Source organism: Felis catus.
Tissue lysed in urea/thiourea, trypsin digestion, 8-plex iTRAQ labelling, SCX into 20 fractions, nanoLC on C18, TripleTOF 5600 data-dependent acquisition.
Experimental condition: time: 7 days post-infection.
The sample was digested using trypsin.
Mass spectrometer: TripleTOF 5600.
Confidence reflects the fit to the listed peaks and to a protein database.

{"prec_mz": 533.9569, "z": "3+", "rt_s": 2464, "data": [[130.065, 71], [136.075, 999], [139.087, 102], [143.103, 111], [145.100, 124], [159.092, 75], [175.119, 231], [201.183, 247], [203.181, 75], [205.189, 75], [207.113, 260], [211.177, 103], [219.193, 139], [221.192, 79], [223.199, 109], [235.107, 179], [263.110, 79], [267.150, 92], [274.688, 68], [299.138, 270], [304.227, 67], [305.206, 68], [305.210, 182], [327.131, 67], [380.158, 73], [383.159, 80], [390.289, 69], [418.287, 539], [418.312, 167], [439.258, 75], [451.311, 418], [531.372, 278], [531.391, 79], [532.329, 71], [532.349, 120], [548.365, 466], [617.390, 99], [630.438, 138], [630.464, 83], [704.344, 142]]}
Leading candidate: (itraq8)-MALDIEIATYR
Probability: 0.60
Runners-up: something unlisted (0.40)
Observed mass: 1598.849 Da
Assignments: {"immonium Y": 136.08, "y1+": 175.12, "cleaved tag": 305.21}